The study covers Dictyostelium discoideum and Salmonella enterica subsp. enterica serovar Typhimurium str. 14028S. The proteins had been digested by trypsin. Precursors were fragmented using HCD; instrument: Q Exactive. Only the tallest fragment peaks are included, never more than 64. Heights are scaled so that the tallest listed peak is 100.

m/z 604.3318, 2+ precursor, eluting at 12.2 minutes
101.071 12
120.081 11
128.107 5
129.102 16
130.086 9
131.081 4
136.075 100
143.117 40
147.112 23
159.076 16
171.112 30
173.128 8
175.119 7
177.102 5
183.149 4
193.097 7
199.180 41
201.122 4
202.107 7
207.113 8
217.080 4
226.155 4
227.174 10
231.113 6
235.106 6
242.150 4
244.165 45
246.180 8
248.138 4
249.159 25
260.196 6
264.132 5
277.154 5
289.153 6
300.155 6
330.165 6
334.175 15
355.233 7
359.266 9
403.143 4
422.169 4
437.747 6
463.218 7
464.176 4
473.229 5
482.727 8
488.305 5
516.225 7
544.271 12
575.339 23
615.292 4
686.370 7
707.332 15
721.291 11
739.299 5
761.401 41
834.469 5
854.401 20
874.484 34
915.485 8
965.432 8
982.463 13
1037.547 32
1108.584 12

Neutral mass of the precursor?
Using (m/z − 1.00728) × 2, the mass is 1206.649 Da.

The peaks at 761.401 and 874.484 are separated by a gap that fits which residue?
The separation is 113.083, consistent with leucine or isoleucine (L/I) at residue mass 113.084.

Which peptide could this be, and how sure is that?
VAYLE[Carbamidomethyl]SEIVK
How sure: fairly high
Lower-ranked matches: n/a

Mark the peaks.
m/z 136.075: imm Y
m/z 761.401: y6
m/z 143.117: a2
m/z 874.484: y7
m/z 1037.547: y8
m/z 171.112: b2
m/z 249.159: YL-CO internal
m/z 575.339: y5
m/z 147.112: y1
m/z 129.102: y1-H2O
m/z 334.175: b3
m/z 1108.584: y9
m/z 359.266: y3
m/z 130.086: y1-NH3
m/z 246.180: y2
m/z 207.113: AY-CO internal
m/z 463.218: YLE[Carbamidomethyl] internal
m/z 516.225: LE[Carbamidomethyl]SE internal
m/z 437.747: y7++
m/z 235.106: AY internal
m/z 330.165: SEI internal
m/z 300.155: LE[Carbamidomethyl] internal
m/z 277.154: YL internal
m/z 488.305: y4
m/z 217.080: SE internal
m/z 403.143: E[Carbamidomethyl]SE internal

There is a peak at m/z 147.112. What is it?
m/z 147.112 corresponds to y1, i.e. the last residue (K), charge 1+.

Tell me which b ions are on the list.
b2 and b3.

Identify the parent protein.
Coronin-A (corA, P27133, Dictyostelium discoideum), residues 426 to 435.